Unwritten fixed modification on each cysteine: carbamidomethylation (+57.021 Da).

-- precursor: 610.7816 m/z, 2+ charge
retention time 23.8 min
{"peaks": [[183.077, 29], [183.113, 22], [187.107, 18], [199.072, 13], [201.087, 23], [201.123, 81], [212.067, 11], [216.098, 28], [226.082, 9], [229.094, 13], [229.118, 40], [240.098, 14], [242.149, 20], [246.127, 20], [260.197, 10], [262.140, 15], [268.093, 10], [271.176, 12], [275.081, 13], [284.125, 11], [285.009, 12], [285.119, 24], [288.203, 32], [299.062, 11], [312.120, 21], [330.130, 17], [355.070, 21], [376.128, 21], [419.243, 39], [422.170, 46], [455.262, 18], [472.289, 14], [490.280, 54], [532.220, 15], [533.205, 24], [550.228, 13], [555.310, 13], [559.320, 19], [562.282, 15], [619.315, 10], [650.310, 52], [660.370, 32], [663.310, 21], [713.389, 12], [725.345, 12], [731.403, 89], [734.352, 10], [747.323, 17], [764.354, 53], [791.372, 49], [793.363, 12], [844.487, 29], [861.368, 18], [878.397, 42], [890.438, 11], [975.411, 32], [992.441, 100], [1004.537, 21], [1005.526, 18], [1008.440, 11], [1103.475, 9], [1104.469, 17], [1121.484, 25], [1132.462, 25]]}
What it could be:
1. VENNNCAMLR (99%)
Calculated monoisotopic mass: 1219.5438 Da | Precursor error: +4.0 ppm | Share of listed intensity explained: 39% | Bonds covered: 8 of 9 | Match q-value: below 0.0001 | Protein: Carbamoyl phosphate synthase arginine-specific large chain (LMXM_16_0590, E9AQL8) | Residues: 1461-1470 | Order not shown by the fragments: L9-R10
Assignments:
* 288.203 = y2
* 419.243 = y3
* 490.280 = y4
* 650.310 = y5
* 764.354 = y6
* 878.397 = y7
* 992.441 = y8
* 1121.484 = y9
* 229.118 = b2
* 271.176 = y2-NH3
* 747.323 = y6-NH3
* 861.368 = y7-NH3
* 975.411 = y8-NH3
* 1103.475 = y9-H2O
* 201.123 = a2
Looks chimeric with: TNCIATSPTVR [z=2] - b2 216.098, b3 376.128, y4 472.289, y5 559.320, y6 660.370, y7 731.403, y8 844.487

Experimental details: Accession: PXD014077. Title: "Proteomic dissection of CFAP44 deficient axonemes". The material is from Leishmania mexicana MHOM/GT/2001/U1103. Peptides were generated by digestion with trypsin. Instrument: Q Exactive (fragmentation by HCD).